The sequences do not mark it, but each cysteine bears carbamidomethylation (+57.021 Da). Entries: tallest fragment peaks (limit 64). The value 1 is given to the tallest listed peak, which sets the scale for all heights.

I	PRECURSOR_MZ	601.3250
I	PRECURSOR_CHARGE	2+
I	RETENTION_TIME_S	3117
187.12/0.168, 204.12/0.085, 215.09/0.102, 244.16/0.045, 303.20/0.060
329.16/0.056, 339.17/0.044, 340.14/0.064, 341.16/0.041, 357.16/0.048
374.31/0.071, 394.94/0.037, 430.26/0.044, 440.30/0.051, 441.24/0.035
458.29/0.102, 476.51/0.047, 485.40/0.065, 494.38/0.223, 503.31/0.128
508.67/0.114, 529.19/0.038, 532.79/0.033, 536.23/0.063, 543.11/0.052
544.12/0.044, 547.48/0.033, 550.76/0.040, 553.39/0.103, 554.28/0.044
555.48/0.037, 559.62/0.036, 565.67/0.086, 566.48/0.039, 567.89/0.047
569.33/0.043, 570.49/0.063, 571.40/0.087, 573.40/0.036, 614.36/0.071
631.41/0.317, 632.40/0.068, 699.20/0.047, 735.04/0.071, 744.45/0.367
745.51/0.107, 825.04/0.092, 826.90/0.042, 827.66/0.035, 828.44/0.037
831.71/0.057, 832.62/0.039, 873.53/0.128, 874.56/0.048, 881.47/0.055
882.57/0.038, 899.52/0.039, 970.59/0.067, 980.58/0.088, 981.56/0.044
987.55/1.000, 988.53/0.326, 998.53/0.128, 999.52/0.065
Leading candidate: TINEIQEAVGK
Confidence in the match: very strong, 99%
Chemical formula: C51H88N14O19; Theoretical neutral mass: 1200.6350 Da; Precursor mass error: +0.4 ppm; Explained intensity: 70%; Bond coverage: 8 of 10; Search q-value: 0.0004; Order taken from the database: T1-I2, G10-K11
Peaks accounted for:
204.12	y2
303.20	y3
374.31	y4
503.31	y5
631.41	y6
744.45	y7
873.53	y8
987.55	y9
494.38	y9++
215.09	b2
329.16	b3
458.29	b4
571.40	b5
828.44	b7
899.52	b8
998.53	b9
614.36	y6-NH3
440.30	b4-H2O
553.39	b5-H2O
881.47	b8-H2O
980.58	b9-H2O
430.26	a4
187.12	a2 or y2-NH3
632.40	y6 M+1
745.51	y7 M+1
874.56	y8 M+1
988.53	y9 M+1
999.52	b9 M+1

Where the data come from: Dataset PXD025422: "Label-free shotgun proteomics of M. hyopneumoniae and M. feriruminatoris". The study covers Mesomycoplasma hyopneumoniae 232 and Mycoplasma feriruminatoris. Conditions of this sample: strain: 232; material: cells; medium: Hayflick medium without glucose with 0.5% sodium pyruvate; time: 48 h growth. Proteolytic enzyme: trypsin. Instrument: LTQ Orbitrap Velos; fragmentation: CID. Low-resolution MS/MS; allow 0.5 m/z on fragment masses.